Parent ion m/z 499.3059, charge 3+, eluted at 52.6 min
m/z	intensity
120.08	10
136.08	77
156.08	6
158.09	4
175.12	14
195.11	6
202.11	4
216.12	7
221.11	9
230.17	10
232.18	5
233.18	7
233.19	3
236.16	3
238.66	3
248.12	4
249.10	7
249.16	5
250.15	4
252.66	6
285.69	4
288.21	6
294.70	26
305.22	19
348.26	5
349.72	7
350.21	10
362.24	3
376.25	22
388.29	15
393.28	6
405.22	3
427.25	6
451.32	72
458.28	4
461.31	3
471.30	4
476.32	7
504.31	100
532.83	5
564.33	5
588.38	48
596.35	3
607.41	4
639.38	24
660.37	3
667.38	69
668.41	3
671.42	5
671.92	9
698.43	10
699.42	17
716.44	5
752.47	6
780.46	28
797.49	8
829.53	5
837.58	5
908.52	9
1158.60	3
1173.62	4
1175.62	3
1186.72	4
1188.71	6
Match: (+304.21)-AQYLQHK(+304.21), probability 99%
Calculated monoisotopic mass: 1494.8804 Da; Precursor error: +10.3 ppm; Explained intensity: 70%; Bond coverage: 6 of 6; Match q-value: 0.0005; Species: Mus musculus
Peak identities: 136.08 (immonium Y) | 294.70 (y2++) | 305.22 (whole tag) | 348.26 (a1) | 350.21 (y3-NH3++) | 376.25 (b1) | 405.22 (int(QYL)) | 451.32 (y1) | 476.32 (a2) | 504.31 (b2) | 588.38 (y2) | 639.38 (a3) | 667.38 (b3) | 698.43 (y3-H2O) | 699.42 (y3-NH3) | 716.44 (y3) | 752.47 (a4) | 780.46 (b4) | 829.53 (y4) | 908.52 (b5)

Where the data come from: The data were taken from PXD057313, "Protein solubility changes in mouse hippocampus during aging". The sample material stems from Mus musculus. The study examines how protein solubility changes in the mouse hippocampus during aging, profiling soluble and insoluble protein fractions. Samples from different ages and fractions were labelled with 18-plex TMT, pooled, and fractionated by basic pH reverse phase chromatography, so each run holds all conditions. Recorded for this sample: run type: fraction series; material: hippocampus; fraction: 9. The proteins underwent trypsin digestion. Fragmentation: HCD; instrument: Orbitrap Exploris 480.